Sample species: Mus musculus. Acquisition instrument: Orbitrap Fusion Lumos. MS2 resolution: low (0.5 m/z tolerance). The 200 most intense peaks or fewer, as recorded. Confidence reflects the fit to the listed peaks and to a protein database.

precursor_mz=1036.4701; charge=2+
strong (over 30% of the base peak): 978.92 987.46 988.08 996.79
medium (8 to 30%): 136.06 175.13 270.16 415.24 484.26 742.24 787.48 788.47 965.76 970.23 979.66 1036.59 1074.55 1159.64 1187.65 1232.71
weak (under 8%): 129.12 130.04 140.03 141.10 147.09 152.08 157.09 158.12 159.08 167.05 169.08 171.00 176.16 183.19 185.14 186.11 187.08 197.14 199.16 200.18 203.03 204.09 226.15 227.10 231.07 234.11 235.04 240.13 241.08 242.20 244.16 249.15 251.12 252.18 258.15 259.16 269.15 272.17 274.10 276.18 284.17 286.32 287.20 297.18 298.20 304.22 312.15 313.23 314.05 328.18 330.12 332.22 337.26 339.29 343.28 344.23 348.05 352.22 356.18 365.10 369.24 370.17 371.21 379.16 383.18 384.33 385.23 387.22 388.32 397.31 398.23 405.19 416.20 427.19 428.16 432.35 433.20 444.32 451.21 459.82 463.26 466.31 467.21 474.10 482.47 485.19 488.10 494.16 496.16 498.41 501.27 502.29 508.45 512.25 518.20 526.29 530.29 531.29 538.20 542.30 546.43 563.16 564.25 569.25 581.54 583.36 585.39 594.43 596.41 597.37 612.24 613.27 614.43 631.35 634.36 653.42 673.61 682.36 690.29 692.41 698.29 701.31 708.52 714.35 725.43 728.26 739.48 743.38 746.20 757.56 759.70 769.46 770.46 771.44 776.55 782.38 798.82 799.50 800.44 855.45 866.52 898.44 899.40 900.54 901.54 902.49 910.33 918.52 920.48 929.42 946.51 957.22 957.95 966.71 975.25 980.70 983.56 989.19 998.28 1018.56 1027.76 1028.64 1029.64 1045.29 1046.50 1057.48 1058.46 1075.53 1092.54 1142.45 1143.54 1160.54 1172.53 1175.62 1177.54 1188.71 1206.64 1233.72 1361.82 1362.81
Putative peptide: REES[Phospho]EEGFQIPATITER
Conf.: 99%
Modified residues: phosphorylation on S4; Formula: C84H135N24O35P; Explained intensity: 26%; Bond coverage: 8 of 16; Source protein: Serine/threonine-protein kinase DCLK1 (Dclk1, Q9JLM8); Residues: 389-405; Protein's organism: Mus musculus; Measured neutral mass: 2070.926 Da; Order not shown by the fragments: R1-E3, S4-E6, G7-F8, P11-I14
Peaks accounted for:
  129.12 a1
  175.13 y1
  269.15 b2-NH3
  304.22 y2
  398.23 b3-NH3
  405.19 y3
  415.24 b3
  416.20 b3 isotope
  484.26 b4-H3PO4
  485.19 b4-H3PO4 isotope
  564.25 b4-H2O
  613.27 b5-H3PO4
  614.43 b5-H3PO4 isotope
  742.24 b6-H3PO4
  743.38 b6-H3PO4 isotope
  787.48 y7
  788.47 y7 isotope
  946.51 b8-H3PO4
  987.46 p-H3PO4 2+
  1028.64 y9
  1029.64 y9 isotope
  1074.55 b9-H3PO4
  1075.53 b9-H3PO4 isotope
  1172.53 b9
  1187.65 b10-H3PO4
  1188.71 b10-H3PO4 isotope
  1232.71 y11
  1233.72 y11 isotope